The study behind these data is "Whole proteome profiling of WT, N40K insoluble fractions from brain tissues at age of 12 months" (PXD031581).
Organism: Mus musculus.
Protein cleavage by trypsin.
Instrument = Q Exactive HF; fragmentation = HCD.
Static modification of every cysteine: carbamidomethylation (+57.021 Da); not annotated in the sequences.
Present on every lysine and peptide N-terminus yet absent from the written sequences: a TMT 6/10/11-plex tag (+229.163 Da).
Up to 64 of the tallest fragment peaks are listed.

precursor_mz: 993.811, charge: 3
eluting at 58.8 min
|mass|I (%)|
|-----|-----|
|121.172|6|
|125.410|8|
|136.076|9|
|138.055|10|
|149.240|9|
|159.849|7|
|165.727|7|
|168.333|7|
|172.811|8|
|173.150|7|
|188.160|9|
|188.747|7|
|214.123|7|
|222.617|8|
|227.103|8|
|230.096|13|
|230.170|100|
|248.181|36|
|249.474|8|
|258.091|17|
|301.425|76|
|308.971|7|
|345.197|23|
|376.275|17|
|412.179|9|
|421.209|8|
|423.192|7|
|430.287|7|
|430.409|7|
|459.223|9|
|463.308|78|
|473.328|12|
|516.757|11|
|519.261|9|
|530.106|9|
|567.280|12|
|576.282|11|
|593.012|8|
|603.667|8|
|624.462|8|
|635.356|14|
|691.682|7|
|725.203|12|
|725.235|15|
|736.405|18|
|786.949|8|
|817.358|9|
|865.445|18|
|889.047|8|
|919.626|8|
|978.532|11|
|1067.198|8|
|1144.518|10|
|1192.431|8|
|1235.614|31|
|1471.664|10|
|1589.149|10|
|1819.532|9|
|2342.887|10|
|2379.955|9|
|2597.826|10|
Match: DSSGNWREPPPEYPCIETGDSK
Confidence: secure
Modified residues: only the fixed ones
Formula: C123[13C]8H197N31[15N]2O44S
Share of listed intensity explained: 42%
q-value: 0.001
Protein's organism: Mus musculus
Precursor neutral mass: 2978.411 Da
Residues whose order the peaks leave open: N5-R7, E8-Y13, P14-C15, G19-D20
Peak identities: 136.076: imm Y, 230.170: tag ion, 345.197: b1+, 376.275: y1+, 421.209: int(EPPP), 463.308: y2+, 516.757: b7++, 519.261: b3+, 576.282: b4+, 635.356: y4+, 736.405: y5+, 865.445: y6+, 978.532: y7+, 1144.518: b8-NH3+, 1235.614: y9+